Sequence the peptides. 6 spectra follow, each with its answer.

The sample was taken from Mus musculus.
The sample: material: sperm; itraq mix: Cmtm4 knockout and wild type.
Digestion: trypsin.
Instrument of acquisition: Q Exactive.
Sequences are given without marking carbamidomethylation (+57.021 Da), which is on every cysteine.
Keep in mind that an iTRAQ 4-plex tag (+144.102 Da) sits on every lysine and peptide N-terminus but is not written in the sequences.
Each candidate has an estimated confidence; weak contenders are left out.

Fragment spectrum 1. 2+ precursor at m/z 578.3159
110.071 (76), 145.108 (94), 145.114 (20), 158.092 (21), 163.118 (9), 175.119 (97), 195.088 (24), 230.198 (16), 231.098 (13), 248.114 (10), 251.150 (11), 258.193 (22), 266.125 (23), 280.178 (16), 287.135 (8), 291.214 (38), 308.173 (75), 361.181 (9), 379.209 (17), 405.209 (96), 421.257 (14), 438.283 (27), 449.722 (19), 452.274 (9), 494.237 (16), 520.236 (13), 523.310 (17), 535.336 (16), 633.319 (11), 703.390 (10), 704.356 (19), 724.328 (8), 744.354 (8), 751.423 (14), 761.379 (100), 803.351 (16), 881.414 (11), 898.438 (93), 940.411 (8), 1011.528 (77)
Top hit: LHGALDTER, probability 99%
Formula: C46[13C]3H82N15[15N]O16
Calculated mass: 1154.6166 Da
Intensity explained: 68%
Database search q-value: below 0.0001
Protein match: Predicted gene, 50092 (Gm50092, A0A3Q4EGK1)
Precursor neutral mass: 1154.617 Da
Explained peaks: 175.12 = y1, 405.21 = y3, 520.24 = y4, 633.32 = y5, 704.36 = y6, 761.38 = y7, 898.44 = y8, 449.72 = y8++, 258.19 = b1, 452.27 = b3, 523.31 = b4, 751.42 = b6, 158.09 = y1-NH3, 287.14 = y2-NH3, 744.35 = y7-NH3, 881.41 = y8-NH3, 230.20 = a1, 195.09 = internal HG, 231.10 = internal TE, 266.13 = internal HGA, 379.21 = internal HGAL, 110.07 = imm H, 145.11 = intact tag

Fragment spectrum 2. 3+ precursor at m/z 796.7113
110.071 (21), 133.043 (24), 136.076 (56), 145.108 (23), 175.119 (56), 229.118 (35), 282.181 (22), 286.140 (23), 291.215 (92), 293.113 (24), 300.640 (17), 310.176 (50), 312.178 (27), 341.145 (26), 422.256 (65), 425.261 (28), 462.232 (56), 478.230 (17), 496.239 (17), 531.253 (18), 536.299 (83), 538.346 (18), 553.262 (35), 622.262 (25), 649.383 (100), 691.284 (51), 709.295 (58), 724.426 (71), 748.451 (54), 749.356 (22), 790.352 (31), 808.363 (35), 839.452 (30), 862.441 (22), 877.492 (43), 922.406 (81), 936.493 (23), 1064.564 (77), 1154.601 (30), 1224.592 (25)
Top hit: TTDCSVNLECPQDWLLHR, probability 99%
Formula: C98[13C]3H158N29[15N]O33S2
Calculated mass: 2387.1120 Da
Intensity explained: 47%
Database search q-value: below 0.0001
Precursor neutral mass: 2387.112 Da
Explained peaks: 175.12 = y1, 312.18 = y2, 425.26 = y3, 538.35 = y4, 724.43 = y5, 839.45 = y6, 1064.56 = y8, 1224.59 = y9, 462.23 = b3, 622.26 = b4, 709.30 = b5, 808.36 = b6, 922.41 = b7, 691.28 = b5-H2O, 790.35 = b6-H2O, 341.15 = internal PQD, 110.07 = imm H, 133.04 = imm C(cam), 145.11 = intact tag

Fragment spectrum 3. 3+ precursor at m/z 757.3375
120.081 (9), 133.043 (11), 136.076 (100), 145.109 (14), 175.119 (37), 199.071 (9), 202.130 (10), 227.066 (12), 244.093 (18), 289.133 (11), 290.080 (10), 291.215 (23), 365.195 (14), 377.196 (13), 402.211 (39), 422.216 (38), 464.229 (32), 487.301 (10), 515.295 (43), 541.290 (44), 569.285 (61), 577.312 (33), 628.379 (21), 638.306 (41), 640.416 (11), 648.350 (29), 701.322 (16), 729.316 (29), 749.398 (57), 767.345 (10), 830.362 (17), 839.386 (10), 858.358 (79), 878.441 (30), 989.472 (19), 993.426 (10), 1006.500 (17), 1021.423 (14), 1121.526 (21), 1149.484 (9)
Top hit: GYGFCEYQDQETALSAMR, probability 99%
Formula: C94[13C]3H144N25[15N]O33S2
Calculated mass: 2268.9902 Da
Intensity explained: 78%
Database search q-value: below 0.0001
Precursor neutral mass: 2268.991 Da
Explained peaks: 175.12 = y1, 377.20 = y3, 464.23 = y4, 577.31 = y5, 648.35 = y6, 749.40 = y7, 878.44 = y8, 1006.50 = y9, 1121.53 = y10, 202.13 = b1, 365.20 = b2, 422.22 = b3, 569.29 = b4, 729.32 = b5, 858.36 = b6, 1021.42 = b7, 1149.48 = b8, 289.13 = y2-NH3, 989.47 = y9-NH3, 541.29 = a4, 701.32 = a5, 830.36 = a6, 993.43 = a7, 244.09 = internal QD, 290.08 = internal CE, 120.08 = imm F, 133.04 = imm C(cam), 136.08 = imm Y, 145.11 = intact tag

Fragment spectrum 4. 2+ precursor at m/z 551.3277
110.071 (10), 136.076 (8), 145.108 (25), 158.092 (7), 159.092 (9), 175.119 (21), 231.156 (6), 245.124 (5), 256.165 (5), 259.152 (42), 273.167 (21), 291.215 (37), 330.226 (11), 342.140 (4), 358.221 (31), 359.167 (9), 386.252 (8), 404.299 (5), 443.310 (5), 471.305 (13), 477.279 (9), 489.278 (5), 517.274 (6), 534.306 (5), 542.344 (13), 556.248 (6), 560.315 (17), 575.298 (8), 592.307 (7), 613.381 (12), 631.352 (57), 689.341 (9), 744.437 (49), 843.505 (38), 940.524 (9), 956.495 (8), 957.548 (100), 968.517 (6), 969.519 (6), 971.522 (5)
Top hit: NVIAALNSR, probability 99%
Formula: C44[13C]3H84N15[15N]O14
Calculated mass: 1100.6424 Da
Intensity explained: 56%
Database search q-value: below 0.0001
Protein match: ER membrane protein complex subunit 1 (Emc1, Q8C7X2)
Precursor neutral mass: 1100.641 Da
Explained peaks: 175.12 = y1, 489.28 = y4, 560.32 = y5, 631.35 = y6, 744.44 = y7, 843.51 = y8, 259.15 = b1, 358.22 = b2, 471.31 = b3, 542.34 = b4, 613.38 = b5, 158.09 = y1-NH3, 245.12 = y2-NH3, 359.17 = y3-NH3, 231.16 = a1, 330.23 = a2, 443.31 = a3, 256.17 = internal IAA, 145.11 = intact tag

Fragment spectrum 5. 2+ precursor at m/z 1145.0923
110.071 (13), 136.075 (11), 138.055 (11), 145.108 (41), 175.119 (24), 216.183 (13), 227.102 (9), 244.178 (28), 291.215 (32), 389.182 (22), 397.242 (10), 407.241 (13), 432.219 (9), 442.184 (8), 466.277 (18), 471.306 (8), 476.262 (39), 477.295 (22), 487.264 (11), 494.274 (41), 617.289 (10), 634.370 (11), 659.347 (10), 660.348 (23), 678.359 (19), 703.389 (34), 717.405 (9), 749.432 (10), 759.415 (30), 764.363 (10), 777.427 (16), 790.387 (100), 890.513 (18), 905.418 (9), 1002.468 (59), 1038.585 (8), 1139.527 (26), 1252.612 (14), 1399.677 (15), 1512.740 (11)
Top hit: VYSPSVLFLHPDMGIGGAER, probability 99%
Formula: C101[13C]3H161N26[15N]O29S
Calculated mass: 2288.1745 Da
Intensity explained: 74%
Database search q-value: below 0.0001
Protein match: Alpha-1,3/1,6-mannosyltransferase ALG2 (Alg2, Q9DBE8)
Precursor neutral mass: 2288.170 Da
Explained peaks: 175.12 = y1, 432.22 = y4, 659.35 = y7, 790.39 = y8, 905.42 = y9, 1002.47 = y10, 1139.53 = y11, 1252.61 = y12, 1399.68 = y13, 244.18 = b1, 407.24 = b2, 494.27 = b3, 678.36 = b5, 777.43 = b6, 890.51 = b7, 476.26 = b3-H2O, 660.35 = b5-H2O, 759.42 = b6-H2O, 216.18 = a1, 466.28 = a3, 749.43 = a6, 397.24 = internal PSVL, 110.07 = imm H, 136.08 = imm Y, 145.11 = intact tag

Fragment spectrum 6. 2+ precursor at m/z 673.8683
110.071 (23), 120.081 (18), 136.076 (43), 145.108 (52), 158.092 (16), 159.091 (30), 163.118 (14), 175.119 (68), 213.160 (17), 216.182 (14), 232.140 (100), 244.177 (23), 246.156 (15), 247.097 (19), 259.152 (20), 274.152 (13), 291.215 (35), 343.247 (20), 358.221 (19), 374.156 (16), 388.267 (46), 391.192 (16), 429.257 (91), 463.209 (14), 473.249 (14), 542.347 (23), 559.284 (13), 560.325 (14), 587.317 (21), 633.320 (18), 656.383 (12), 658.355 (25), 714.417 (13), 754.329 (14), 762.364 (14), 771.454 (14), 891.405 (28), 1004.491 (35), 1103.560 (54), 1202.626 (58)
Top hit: VVLEELESER, probability 99%
Formula: C55[13C]3H99N14[15N]O21
Calculated mass: 1345.7211 Da
Intensity explained: 33%
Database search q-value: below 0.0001
Protein match: Pericentrin (Pcnt, P48725)
Precursor neutral mass: 1345.722 Da
Explained peaks: 175.12 = y1, 391.19 = y3, 633.32 = y5, 762.36 = y6, 891.41 = y7, 1004.49 = y8, 1103.56 = y9, 244.18 = b1, 343.25 = b2, 714.42 = b5, 158.09 = y1-NH3, 216.18 = a1, 145.11 = intact tag